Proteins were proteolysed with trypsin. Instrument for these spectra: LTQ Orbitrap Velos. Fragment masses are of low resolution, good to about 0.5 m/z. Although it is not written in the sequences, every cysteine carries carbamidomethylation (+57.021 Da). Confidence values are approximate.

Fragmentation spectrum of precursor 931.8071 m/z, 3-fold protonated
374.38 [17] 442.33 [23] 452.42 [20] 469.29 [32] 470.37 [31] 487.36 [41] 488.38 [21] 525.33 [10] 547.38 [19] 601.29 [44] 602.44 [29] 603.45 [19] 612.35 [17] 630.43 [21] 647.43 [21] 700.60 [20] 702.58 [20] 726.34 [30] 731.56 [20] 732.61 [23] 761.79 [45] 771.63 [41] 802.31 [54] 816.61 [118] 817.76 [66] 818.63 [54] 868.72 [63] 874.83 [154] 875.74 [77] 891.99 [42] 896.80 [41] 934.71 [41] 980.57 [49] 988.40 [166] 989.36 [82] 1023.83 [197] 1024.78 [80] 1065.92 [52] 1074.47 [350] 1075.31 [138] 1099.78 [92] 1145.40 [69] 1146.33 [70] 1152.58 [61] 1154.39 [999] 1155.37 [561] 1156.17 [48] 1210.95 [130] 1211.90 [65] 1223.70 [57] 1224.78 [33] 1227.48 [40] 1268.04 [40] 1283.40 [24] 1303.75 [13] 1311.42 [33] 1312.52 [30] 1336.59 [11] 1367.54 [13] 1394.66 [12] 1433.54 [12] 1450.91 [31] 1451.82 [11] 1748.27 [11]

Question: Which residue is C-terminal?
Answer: Lysine (K)

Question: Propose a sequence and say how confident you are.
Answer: ATSNICTAQVLLANIASMYAVYHGPK, 99%

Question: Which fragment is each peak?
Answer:
* 1154.39 = y21++
* 1074.47 = y20++
* 1023.83 = y19++
* 988.40 = y18++
* 874.83 = y16++ or y24+++
* 1210.95 = y22++
* 1152.58 = y10
* 1223.70 = y11
* 761.79 = y14++
* 601.29 = y5
* 934.71 = y8
* 487.36 = b5
* 771.63 = y7
* 1268.04 = y23++
* 1224.78 = y11 M+1
* 1311.42 = y24++
* 469.29 = b5-H2O
* 1450.91 = y13
* 630.43 = b6-NH3
* 647.43 = b6
* 1451.82 = y13 M+1

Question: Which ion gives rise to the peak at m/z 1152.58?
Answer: m/z 1152.58 is identified as y10, representing the last 10 residues (SMYAVYHGPK), charge 1+.

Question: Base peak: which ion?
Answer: For m/z 1154.39, the assignment is y21++: the last 21 residues (CTAQVLLANIASMYAVYHGPK), charge 2+.

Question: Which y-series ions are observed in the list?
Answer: y5, y7, y8, y10, y11, y13, y14, y18, y19, y20, y21, y22, y23 and y24.